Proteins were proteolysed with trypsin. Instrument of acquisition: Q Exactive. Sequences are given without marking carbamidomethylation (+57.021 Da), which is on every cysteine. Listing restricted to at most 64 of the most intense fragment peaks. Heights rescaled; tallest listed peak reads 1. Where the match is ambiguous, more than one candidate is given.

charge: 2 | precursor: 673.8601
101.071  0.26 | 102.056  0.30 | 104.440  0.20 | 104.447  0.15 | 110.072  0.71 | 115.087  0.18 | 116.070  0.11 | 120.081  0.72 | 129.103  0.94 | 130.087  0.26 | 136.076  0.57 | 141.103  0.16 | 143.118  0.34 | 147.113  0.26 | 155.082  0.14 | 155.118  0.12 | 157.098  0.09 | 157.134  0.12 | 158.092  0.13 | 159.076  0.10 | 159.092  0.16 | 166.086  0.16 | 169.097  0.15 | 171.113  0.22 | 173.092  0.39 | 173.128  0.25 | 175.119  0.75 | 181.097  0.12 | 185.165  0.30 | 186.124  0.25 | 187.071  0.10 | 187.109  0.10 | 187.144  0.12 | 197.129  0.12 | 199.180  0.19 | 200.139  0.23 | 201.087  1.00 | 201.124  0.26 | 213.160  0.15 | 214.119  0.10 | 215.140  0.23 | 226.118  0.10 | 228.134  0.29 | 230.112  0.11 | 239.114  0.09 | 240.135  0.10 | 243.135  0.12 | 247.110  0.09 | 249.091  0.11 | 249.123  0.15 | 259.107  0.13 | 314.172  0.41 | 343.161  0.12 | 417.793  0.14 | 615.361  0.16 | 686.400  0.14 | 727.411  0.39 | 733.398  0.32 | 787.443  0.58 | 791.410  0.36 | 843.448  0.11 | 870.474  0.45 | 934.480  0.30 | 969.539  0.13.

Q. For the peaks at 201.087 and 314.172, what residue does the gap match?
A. Spacing 113.085 -> leucine or isoleucine (L/I), residue mass 113.084.

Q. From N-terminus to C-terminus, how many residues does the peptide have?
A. 12 residues long.

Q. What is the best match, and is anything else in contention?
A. AELVM(+15.99)TANNVLR
Estimated probability: 99%

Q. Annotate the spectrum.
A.
175.119: y1
615.361: y5
686.400: y6
787.443: y7
934.480: y8
201.087: b2
314.172: b3
158.092: y1-NH3
173.092: a2
102.056: immonium E